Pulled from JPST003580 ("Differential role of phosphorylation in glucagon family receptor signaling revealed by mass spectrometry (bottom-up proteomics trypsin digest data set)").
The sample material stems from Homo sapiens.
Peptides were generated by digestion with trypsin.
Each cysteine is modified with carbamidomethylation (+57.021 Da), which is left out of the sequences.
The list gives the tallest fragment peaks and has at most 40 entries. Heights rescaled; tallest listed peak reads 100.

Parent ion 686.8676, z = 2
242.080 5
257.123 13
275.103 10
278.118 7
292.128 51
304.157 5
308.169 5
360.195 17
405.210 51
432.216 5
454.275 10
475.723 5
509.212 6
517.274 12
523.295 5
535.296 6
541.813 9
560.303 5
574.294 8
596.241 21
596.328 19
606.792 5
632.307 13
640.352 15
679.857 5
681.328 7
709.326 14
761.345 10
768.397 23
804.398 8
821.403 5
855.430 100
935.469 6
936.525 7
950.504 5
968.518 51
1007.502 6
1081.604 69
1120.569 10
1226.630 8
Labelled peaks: -
Potential peptides: unidentified